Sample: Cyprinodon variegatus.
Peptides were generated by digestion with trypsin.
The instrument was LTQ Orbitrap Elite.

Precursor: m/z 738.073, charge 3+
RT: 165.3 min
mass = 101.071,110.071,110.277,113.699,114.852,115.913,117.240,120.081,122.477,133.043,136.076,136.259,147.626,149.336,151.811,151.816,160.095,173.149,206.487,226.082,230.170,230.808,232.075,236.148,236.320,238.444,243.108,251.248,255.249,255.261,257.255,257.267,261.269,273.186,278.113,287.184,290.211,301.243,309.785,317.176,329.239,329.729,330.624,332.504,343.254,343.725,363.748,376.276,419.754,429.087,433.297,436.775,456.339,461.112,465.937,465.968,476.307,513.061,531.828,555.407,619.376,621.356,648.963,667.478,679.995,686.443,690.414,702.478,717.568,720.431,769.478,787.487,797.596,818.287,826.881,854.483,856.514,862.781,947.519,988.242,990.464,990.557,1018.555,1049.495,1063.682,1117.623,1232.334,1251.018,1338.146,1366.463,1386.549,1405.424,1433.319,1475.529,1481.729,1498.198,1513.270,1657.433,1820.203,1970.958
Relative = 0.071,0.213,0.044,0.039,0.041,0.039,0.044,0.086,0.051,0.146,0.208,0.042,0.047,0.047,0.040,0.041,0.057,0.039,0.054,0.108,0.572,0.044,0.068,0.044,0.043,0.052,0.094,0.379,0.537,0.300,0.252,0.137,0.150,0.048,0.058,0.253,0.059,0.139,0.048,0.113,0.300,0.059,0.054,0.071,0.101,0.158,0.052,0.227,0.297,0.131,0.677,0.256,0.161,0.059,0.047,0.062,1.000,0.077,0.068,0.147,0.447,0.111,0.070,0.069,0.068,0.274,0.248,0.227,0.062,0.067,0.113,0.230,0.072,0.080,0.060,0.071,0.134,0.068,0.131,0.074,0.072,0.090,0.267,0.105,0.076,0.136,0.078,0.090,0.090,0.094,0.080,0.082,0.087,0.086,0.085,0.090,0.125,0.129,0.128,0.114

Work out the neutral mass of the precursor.
2211.197 Da, found by subtracting 1.00728 from the m/z and multiplying the difference by 3.

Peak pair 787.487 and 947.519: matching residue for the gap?
Gap 160.032: cysteine (C) with carbamidomethylation, residue mass 160.031.

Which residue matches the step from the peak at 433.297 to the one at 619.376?
Delta = 186.079; match: tryptophan (W) (residue mass 186.079).

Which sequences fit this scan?
1. (+229.16)-VFPLTC(+57.02)AVQNYAWGK(+229.16), probability 99%

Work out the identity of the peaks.
b2 = 476.307, y2 = 433.297, cleaved tag = 230.170, y3 = 619.376, b1 = 329.239, b4 = 686.443, b7 = 1018.555, y4 = 690.414, b5 = 787.487, y1 = 376.276, imm. Y = 136.076, imm. C(cam) = 133.043, a1 = 301.243, b8 = 1117.623, b6 = 947.519, b5-H2O = 769.478, a7 = 990.557, imm. F = 120.081, imm. Q = 101.071

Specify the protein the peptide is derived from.
Mannose-6-phosphate isomerase (A0A3Q2C7M4), residues 6 to 20.

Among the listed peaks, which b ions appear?
b1, b2, b4, b5, b6, b7 and b8.

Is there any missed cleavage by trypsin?
No missed cleavages.

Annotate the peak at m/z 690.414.
The annotation at m/z 690.414 is y4, which stands for the last 4 residues (AWGK), charge 1+.